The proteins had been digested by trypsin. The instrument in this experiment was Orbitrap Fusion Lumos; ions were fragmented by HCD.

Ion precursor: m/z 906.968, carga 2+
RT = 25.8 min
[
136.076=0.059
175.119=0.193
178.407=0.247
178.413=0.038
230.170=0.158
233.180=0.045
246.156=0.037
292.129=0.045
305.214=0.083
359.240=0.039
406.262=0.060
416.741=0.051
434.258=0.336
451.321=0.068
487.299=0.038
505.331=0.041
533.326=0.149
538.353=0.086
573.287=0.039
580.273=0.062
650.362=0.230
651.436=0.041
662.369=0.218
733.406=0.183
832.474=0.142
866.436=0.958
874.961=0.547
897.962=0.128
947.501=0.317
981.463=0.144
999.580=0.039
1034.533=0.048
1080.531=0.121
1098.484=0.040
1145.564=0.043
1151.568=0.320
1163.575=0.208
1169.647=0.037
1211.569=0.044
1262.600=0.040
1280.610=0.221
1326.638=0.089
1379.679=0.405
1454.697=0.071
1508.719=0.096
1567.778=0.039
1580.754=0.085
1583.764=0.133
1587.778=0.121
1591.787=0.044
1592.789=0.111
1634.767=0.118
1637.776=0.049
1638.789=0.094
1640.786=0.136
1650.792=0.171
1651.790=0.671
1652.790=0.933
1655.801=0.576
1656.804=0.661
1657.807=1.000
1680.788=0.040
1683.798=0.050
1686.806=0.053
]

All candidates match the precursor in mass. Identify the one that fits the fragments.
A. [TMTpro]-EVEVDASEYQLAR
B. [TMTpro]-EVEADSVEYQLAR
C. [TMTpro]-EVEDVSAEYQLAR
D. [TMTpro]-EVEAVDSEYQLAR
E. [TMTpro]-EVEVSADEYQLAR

D, [TMTpro]-EVEAVDSEYQLAR.

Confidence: secure, 99%
Identified fragments: 136.076: immonium Y; 175.119: y1; 246.156: y2; 292.129: int(YQ); 305.214: intact tag; 359.240: y3; 406.262: a1; 434.258: b1; 487.299: y4; 505.331: a2; 533.326: b2; 650.362: y5; 662.369: b3; 733.406: b4; 832.474: b5; 866.436: y7; 897.962: precursor-H2O++; 947.501: b6; 981.463: y8; 1034.533: b7; 1080.531: y9; 1145.564: b8-H2O; 1151.568: y10; 1163.575: b8; 1262.600: y11-H2O; 1280.610: y11; 1326.638: b9; 1379.679: y12; 1454.697: b10; 1567.778: b11